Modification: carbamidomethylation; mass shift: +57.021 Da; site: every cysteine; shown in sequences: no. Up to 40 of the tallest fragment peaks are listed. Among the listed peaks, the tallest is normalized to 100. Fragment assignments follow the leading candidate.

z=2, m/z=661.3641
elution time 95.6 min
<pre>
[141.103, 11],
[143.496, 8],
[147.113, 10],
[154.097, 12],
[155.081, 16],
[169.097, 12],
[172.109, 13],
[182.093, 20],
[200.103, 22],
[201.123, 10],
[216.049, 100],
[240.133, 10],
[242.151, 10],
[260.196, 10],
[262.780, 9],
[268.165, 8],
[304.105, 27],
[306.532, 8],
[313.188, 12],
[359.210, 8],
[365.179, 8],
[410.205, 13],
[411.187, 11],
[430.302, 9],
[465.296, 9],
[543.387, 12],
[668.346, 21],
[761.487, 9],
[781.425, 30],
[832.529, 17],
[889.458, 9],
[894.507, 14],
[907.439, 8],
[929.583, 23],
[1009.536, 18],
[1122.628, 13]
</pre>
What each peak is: {"y1 +K": 147.11, "y2 +L": 260.20, "y5 +CTF": 668.35, "y6 +I": 781.43, "y7 +I": 894.51, "y8 +D": 1009.54, "y9 +I": 1122.63, "b2 +QA": 200.10, "b3 +I": 313.19, "b2-H2O": 182.09, "b4-H2O": 410.21, "b4-NH3": 411.19, "a2": 172.11}
Best candidate: QAIDIICTFLK
Certainty: near certain, 99%
PTMs: only the fixed ones | Molecular formula: C60H100N14O17S | Monoisotopic mass: 1320.7112 Da | Precursor mass error: +1.9 ppm | Matched intensity: 37% | Observed mass: 1320.714 Da | Residues whose order the peaks leave open: Q1-A2, C7-F9
Further peaks fit a co-eluting peptide: IQYHEHVTEGFENMPAAFIGLLK, 4+, precursor 661.84. Ions: b2 242.15, y4 430.30, y5 543.39, y7 761.49, y8 832.53, b7 907.44, y9 929.58

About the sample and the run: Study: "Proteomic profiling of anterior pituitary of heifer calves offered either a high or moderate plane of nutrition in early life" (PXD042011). Organism: Bos taurus. The study asks how an enhanced plane of nutrition in early life affects the anterior pituitary proteome of heifer calves. Calves were fed a high or moderate plane of nutrition from 3 to 21 weeks of age. Anterior pituitary tissue was then harvested for label-free proteomics. Cleaved with trypsin. Precursors were fragmented using HCD; instrument: Q Exactive HF.